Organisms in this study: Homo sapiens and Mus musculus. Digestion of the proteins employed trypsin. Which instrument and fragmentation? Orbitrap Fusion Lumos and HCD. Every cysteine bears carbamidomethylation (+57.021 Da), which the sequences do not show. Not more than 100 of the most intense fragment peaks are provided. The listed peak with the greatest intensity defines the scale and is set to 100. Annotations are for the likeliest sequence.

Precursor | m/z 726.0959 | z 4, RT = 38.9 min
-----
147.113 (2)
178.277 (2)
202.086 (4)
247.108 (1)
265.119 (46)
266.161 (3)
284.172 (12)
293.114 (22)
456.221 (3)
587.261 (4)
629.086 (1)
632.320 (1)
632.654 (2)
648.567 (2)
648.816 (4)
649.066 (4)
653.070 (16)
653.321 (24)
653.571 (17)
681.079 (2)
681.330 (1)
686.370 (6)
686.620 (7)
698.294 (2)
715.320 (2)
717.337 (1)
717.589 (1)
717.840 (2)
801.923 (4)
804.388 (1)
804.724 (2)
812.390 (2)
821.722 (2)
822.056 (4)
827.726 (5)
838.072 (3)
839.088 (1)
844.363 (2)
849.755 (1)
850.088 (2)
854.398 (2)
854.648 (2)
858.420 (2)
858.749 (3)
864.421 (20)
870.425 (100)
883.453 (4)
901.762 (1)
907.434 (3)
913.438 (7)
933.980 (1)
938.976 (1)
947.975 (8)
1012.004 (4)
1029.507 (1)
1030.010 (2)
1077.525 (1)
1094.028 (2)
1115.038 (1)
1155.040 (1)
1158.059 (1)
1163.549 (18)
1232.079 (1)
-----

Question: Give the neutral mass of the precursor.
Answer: Evaluating 4 × (m/z − 1.00728) gives 2900.354 Da.

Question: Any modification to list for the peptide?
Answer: No modifications to list.

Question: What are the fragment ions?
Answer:
870.425 → y21^3
265.119 → a2
653.321 → b10-NH3^2
293.114 → b2
653.070 → y21^4
284.172 → y2
947.975 → b15^2
913.438 → y22^3
587.261 → y5
838.072 → y20^3
456.221 → y4
266.161 → y2-H2O
1094.028 → b17^2
715.320 → y6
147.113 → y1
632.654 → b15^3 isotope
717.840 → b11-NH3^2
844.363 → y7
1030.010 → b16^2 isotope
698.294 → y6-NH3
632.320 → b15^3
1158.059 → b18^2
1029.507 → b16^2
938.976 → b15-H2O^2

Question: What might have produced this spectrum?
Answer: YEPTNVRYLWERSSLYEQMGDHK
Reliability: 0.99